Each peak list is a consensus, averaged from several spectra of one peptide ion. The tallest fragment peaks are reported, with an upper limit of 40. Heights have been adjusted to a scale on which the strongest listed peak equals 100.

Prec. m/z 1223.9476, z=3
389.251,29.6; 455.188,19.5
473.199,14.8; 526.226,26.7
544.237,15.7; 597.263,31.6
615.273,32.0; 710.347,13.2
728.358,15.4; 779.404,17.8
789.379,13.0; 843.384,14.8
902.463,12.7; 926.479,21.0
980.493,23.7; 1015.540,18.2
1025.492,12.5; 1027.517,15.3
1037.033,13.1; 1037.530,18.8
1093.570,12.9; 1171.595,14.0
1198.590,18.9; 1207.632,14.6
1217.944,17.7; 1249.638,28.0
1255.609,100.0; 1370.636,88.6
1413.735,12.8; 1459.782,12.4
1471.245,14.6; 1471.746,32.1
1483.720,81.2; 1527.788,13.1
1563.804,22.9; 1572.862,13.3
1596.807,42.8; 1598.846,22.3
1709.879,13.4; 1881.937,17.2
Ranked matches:
#1 AGAGTDAAIDSLKPYLDKGDIIIDGGN[+0.9840]TFFQDTIR (prob. 0.90)
Modifications: deamidation on N27
Formula: C162H253N41O56
Calculated mass: 3668.8210 Da
Source protein: 6-phosphogluconate dehydrogenase, decarboxylating (gnd, P00350)
Taxon: Escherichia coli
Fragment matches: 389.251 y3 | 455.188 b6-H2O | 473.199 b6 | 526.226 b7-H2O | 544.237 b7 | 597.263 b8-H2O | 615.273 b8 | 710.347 b9-H2O | 728.358 b9 | 779.404 y6 | 843.384 b10 | 926.479 y7 | 980.493 b20++ | 1025.492 b12-H2O | 1027.517 y8 | 1037.033 b21++ | 1037.530 b21++ isotope | 1093.570 b22++ | 1171.595 b13 | 1207.632 b24++ | 1217.944 parent-H2O+++ | 1471.746 y26++ | 1563.804 y28++

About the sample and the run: Organism: Escherichia coli. The fragmentation method was HCD.